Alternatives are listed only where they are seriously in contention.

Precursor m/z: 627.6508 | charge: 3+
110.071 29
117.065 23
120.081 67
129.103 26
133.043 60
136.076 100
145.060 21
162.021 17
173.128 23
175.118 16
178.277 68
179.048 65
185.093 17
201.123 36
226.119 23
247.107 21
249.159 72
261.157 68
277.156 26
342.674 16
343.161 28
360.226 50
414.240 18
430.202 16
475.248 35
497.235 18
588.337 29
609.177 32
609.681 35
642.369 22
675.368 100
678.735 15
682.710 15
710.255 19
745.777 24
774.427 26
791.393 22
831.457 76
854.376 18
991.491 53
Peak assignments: y3+ +GGK = 261.157; y4+ +V = 360.226; y5+ +D = 475.248; y6+ +L = 588.337; y7+ +S = 675.368; y9+ +GV = 831.457; y10+ +C[Carbamidomethyl] = 991.491; b2+ +IY = 277.156; b8+ = 791.393; y1-H2O+ = 129.103; a2+ = 249.159; internal SL-CO = 173.128; internal PS = 185.093; internal SL = 201.123; internal APSS = 343.161; imm(C(cam)) = 133.043; imm(Y) = 136.076
Ranked matches: {"IYTAPSSAVC[Carbamidomethyl]GVSLDVGGK": "99%"}
PTMs: carbamidomethylation on C10
Chemical formula: C81H133N21O28S
Explained intensity: 57%
Cleavages seen: 9 of 18
Species: Homo sapiens
Cleavage: one end was not made by the enzyme
Residues whose order the peaks leave open: I1-Y2, T3-A8, G11-V12, G17-K19

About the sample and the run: Sampled organism(s): Homo sapiens. Experimental condition: material: conditioned medium; strain: follower subpopulation. Protein cleavage by trypsin. Spectra were recorded on Thermo Orbitrap Fusion Lumos Tribrid using HCD fragmentation.